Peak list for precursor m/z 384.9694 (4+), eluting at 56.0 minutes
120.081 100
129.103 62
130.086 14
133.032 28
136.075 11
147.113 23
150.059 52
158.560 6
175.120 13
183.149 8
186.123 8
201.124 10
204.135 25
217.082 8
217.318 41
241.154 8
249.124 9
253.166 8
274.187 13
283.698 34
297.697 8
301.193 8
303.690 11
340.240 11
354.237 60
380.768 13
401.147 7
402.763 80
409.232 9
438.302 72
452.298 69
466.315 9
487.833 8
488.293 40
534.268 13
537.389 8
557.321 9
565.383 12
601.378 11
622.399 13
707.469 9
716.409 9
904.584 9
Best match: MKISLFTDIGQKR - probable
Elemental formula: C68H117N19O19S; Calculated mass: 1535.8494 Da; Backbone bonds with an ion: 5 of 12; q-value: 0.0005; Taxon: Streptococcus mutans
Peak assignments: Imm-F (120.081), y1+ (175.120), y5++ (301.193), y7++ (409.232), y4+ (488.293), y5+ (601.378), y6+ (716.409)

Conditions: Source organism: Streptococcus mutans serotype C. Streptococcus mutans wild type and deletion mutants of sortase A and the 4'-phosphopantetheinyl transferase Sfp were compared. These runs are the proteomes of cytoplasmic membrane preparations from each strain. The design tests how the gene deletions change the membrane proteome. Experimental condition: material: cytoplasmic membrane; medium: Terleckyj defined medium; genotype: wild type. Digested with trypsin. The experiment used Q Exactive HF as its mass spectrometer.